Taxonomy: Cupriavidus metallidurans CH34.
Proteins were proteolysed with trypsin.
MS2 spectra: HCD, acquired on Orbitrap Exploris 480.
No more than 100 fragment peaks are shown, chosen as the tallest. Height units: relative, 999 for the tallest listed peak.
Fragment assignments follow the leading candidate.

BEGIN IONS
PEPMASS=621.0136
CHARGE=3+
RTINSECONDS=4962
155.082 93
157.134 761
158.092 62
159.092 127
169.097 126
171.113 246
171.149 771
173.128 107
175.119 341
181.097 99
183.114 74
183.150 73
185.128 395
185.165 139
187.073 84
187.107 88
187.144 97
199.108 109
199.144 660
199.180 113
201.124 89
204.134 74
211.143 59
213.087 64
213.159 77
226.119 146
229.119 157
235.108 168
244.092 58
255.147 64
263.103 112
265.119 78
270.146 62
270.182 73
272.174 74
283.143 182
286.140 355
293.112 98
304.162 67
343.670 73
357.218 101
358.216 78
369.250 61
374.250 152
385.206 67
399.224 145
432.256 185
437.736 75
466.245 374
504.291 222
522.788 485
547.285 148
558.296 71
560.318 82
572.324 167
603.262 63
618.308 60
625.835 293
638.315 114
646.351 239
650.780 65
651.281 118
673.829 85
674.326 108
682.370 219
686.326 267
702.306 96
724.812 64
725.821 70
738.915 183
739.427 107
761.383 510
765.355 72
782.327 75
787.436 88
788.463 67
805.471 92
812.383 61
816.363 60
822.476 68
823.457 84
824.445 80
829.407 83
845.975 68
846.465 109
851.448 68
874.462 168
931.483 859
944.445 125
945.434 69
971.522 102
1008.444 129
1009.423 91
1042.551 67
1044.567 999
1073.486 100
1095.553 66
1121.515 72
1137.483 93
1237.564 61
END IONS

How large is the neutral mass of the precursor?
Take the m/z, subtract 1.00728, multiply what remains by 3, and you get 1860.019 Da.

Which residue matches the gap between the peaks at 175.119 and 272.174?
For a gap of 97.055, the match is proline (P), with residue mass 97.053.

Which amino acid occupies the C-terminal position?
R (arginine).

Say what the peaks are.
158.092 y1-NH3 | 171.113 b2 | 175.119 y1 | 255.147 y2-NH3 | 272.174 y2 | 286.140 b3 | 385.206 b4 | 504.291 y9^2 | 625.835 y12^2 | 682.370 y13^2 | 738.915 y14^2 | 739.427 b8 | 788.463 y15^2 | 805.471 y7-NH3 | 845.975 y16^2

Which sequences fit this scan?
VADVLLGADANPLPSRPR (0.99)